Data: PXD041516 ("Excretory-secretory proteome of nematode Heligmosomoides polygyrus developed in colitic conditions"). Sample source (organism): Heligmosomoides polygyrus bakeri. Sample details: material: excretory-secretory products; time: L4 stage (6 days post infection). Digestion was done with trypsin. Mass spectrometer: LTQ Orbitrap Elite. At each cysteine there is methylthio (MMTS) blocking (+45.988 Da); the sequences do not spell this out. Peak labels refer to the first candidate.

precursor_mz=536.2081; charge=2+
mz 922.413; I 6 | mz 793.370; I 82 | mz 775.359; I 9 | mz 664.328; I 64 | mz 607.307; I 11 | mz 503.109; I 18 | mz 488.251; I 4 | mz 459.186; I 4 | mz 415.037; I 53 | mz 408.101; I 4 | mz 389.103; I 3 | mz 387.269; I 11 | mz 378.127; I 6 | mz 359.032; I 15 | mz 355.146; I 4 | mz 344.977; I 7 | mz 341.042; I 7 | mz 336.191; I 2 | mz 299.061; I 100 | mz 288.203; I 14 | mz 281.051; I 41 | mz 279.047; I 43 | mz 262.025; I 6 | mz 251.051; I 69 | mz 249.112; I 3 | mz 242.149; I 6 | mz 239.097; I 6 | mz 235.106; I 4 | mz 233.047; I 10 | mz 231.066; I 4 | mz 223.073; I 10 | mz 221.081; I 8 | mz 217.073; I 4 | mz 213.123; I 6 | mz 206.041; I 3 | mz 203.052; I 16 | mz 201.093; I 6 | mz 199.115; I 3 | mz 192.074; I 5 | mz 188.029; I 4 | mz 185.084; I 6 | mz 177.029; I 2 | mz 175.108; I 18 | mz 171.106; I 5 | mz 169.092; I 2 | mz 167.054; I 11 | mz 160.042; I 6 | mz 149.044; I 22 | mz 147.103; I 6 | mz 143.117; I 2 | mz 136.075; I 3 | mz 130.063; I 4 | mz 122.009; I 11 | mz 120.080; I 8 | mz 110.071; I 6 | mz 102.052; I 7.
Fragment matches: 288.203 y2 +LR | 387.269 y3 +V | 607.307 y5 +AC | 664.328 y6 +G | 793.370 y7 +E | 922.413 y8 +E | 279.047 b2 +CE | 775.359 y7-H2O | 122.009 a1 | 251.051 a2
Top hit: CEEGACVLR, 99%
Theoretical neutral mass: 1070.4017 Da
Share of listed intensity explained: 40%